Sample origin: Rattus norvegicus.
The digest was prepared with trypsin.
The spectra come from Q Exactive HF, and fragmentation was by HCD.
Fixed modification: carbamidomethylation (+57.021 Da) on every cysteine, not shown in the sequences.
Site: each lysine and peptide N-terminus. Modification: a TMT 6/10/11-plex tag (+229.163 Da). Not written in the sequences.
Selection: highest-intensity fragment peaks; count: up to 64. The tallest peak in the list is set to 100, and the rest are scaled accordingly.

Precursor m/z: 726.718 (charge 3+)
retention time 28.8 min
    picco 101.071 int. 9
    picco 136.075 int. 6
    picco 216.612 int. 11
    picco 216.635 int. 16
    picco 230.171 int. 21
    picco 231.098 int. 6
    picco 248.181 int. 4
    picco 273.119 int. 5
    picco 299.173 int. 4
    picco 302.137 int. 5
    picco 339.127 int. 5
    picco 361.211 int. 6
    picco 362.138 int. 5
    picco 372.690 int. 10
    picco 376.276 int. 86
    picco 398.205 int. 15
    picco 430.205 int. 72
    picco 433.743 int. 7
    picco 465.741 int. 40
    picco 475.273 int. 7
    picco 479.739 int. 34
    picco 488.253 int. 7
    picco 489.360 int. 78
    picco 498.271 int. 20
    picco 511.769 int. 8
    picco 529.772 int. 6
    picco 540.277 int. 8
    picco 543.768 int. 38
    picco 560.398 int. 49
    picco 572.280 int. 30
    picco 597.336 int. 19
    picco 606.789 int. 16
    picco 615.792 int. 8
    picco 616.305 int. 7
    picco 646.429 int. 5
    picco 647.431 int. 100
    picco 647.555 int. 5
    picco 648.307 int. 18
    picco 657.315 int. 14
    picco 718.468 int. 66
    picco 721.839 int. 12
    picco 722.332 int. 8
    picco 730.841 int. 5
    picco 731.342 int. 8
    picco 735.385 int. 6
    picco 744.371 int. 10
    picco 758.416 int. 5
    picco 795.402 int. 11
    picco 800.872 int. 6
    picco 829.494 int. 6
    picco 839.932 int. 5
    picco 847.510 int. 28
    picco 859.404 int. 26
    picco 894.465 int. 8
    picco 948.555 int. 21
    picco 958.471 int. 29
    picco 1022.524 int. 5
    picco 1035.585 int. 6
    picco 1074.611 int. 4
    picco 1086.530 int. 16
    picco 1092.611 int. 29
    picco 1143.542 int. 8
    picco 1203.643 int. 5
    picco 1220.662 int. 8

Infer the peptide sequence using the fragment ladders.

With m/z 726.718 and charge 3+, the precursor has a neutral mass of 2177.132 Da.

y series (read from the C-terminus; start 19.018, water plus a proton):
y1 376.276: +357.258 = K(+229.16)
y2 489.360: +113.084 = L/I
y3 560.398: +71.038 = A
y4 647.431: +87.033 = S
y5 718.468: +71.037 = A
y6 847.510: +129.042 = E
y7 948.555: +101.045 = T
y8 1035.585: +87.030 = S
y9 1092.611: +57.026 = G
y10 1220.662: +128.051 = Q
Last y ion to whole peptide (MH+): 957.48 = a gap of unknown composition

b series, N-terminal end first, starting from the mass of a proton (1.007):
b1 361.211: +360.204 = M with the terminal +229.16
b2 498.271: +137.060 = H
b3 597.336: +99.065 = V
b4 744.371: +147.035 = M(+15.99)
b5 859.404: +115.033 = D
b6 958.471: +99.067 = V
b7 1086.530: +128.059 = Q
b8 1143.542: +57.012 = G

The peptide assignment is MHVM[Oxidation]DVQGSTEASAIK, for which the calculated mass is 2177.123 Da. Telling L from I takes more than these masses.

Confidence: very strong, 99%
Identified fragments:
647.431 y4
376.276 y1
489.360 y2
430.205 b5 2+
718.468 y5
560.398 y3
543.768 b7 2+
479.739 b6 2+
572.280 b8 2+
958.471 b6
1092.611 y9
847.510 y6
859.404 b5
230.171 whole tag
948.555 y7
498.271 b2
597.336 b3
1086.530 b7
606.789 b9-H2O 2+
657.315 b10-H2O 2+
721.839 b11-H2O 2+
795.402 b5-CH4SO
372.690 b4 2+
744.371 b4
101.071 immonium Q
615.792 b9 2+
1143.542 b8
722.332 b11-NH3 2+
1220.662 y10
731.342 b11 2+ M+1
1035.585 y8
800.872 b13-H2O 2+
829.494 y6-H2O
361.211 b1
231.098 int(TE)
362.138 int(VM[Oxidation]D)
1022.524 b7-CH4SO
273.119 int(QGS)
730.841 b11 2+
302.137 int(TEA)
1203.643 y10-NH3
299.173 b3 2+
1074.611 y9-H2O